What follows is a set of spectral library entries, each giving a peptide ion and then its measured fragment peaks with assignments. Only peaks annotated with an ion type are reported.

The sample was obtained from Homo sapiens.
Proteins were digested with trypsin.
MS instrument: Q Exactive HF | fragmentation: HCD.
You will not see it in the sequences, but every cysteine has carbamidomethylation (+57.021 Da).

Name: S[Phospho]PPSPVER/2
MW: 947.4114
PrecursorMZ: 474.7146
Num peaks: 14
157.098 4 internal PS-CO
167.082 37 b2-H3PO4
175.120 11 y1
185.093 3 internal PS
250.646 2 y4++
264.135 84 b3-H3PO4
342.689 15 y6++
351.168 7 b4-H3PO4
391.215 25 y7++
425.726 92 precursor-H3PO4++
500.284 25 y4
587.317 79 y5
666.359 5 y6-H2O
684.370 100 y6
Estimated probability: 99%

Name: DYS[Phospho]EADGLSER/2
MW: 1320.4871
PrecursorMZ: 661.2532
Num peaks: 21
136.076 35 Y immonium
173.129 100 internal LS-CO
175.120 26 y1
201.124 19 internal LS
251.104 95 a2
261.088 13 b2-H2O
279.098 28 b2
348.120 32 b3-H3PO4
391.195 51 y3
473.219 52 y9-H3PO4++
477.163 17 b4-H3PO4
504.280 10 y4
548.201 24 b5-H3PO4
554.752 11 y10-H3PO4++
561.301 79 y5
612.264 48 precursor-H3PO4++
676.328 93 y6
747.366 100 y7
876.409 24 y8
945.431 58 y9-H3PO4
1043.407 31 y9
Estimated probability: 99%

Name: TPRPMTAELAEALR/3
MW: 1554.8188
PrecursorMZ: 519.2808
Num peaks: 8
175.119 94 y1
288.203 100 y2
359.242 26 y3
488.283 42 y4
559.321 78 y5
672.404 32 y6
755.385 31 b7
884.431 60 b8
Estimated probability: 99%